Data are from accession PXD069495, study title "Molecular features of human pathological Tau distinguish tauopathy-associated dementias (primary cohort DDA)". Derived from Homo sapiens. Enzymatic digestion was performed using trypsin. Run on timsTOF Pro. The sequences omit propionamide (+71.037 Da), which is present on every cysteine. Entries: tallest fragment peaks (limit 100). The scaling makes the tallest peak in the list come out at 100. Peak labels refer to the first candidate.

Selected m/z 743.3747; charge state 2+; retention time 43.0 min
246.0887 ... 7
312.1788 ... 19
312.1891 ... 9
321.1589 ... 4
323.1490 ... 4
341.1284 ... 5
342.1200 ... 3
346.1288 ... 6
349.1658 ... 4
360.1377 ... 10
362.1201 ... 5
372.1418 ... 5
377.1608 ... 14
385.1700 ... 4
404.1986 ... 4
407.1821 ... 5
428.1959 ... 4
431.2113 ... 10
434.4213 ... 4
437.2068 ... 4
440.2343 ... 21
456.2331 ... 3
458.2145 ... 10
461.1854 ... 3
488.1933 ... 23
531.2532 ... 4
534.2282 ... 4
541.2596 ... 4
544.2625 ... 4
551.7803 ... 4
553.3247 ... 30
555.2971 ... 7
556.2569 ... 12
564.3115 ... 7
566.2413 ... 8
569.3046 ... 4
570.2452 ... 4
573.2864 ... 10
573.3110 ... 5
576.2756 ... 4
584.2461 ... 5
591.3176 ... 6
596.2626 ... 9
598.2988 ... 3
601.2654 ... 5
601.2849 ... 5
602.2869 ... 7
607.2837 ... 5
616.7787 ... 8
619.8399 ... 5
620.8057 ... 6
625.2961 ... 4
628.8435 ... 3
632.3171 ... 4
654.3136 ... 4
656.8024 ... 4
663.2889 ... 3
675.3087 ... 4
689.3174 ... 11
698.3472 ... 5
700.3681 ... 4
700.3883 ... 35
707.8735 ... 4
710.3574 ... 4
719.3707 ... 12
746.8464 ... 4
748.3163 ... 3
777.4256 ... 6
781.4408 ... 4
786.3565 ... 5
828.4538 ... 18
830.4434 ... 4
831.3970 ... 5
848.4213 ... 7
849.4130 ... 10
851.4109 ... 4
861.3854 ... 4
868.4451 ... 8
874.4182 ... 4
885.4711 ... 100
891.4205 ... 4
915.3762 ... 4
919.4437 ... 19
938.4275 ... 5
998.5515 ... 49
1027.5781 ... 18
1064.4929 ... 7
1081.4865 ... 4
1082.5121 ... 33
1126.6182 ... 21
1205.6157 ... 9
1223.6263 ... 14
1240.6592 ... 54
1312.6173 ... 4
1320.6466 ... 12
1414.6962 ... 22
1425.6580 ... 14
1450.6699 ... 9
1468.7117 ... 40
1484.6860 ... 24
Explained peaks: 312.1788 (y2 +HR); 440.2343 (y3 +Q); 553.3247 (y4 +L); 700.3883 (y5 +F); 828.4538 (y6 +Q); 885.4711 (y7 +G); 998.5515 (y8 +L); 1126.6182 (y9 +Q); 1240.6592 (y10 +N); 1414.6962 (y11 +C); 246.0887 (b2 +AC); 360.1377 (b3 +N); 488.1933 (b4 +Q); 601.2849 (b5 +L); 786.3565 (b7 +GQ); 868.4451 (y7-NH3); 555.2971 (y9-NH3^2+); 1223.6263 (y10-NH3); 342.1200 (b3-H2O); 584.2461 (b5-NH3); 573.2864 (a5)
Proposed peptide: ACNQLGQFLQHR
Conf.: secure, 99%
Also possible: -
Elemental formula: C63H100N22O18S; Precursor error: +2.8 ppm; Intensity explained: 46%; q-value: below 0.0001; Order not fixed by the main ion series: H11-R12